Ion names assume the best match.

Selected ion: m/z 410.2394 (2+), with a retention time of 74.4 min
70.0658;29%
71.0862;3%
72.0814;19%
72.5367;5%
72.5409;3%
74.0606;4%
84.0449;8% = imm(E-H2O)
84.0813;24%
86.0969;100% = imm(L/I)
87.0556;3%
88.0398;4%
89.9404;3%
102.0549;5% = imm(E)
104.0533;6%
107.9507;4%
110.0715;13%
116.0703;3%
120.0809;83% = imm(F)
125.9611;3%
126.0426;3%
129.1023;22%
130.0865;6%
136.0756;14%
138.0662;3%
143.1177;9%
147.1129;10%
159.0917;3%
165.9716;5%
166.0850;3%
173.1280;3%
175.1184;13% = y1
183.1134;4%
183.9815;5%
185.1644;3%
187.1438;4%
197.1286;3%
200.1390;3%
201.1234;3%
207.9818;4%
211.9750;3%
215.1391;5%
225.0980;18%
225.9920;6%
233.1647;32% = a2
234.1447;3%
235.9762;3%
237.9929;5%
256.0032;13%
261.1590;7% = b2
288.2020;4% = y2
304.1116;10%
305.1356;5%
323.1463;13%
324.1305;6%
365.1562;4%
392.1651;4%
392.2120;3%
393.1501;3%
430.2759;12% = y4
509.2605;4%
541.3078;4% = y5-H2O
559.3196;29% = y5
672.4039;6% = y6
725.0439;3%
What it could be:
1. FLEAALR | 90%
2. FLEAAIR | 5%
The sequence fits with Ile and with Leu.
Modified residues: none
Chemical formula: C38H62N10O10
Error: -1.0 ppm
Share of listed intensity explained: 47%

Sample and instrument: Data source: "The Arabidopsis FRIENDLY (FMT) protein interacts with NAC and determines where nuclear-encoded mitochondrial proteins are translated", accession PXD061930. Species of origin: Arabidopsis thaliana. The proteins had been digested by trypsin. The mass spectrometer used for acquisition was Q Exactive Plus.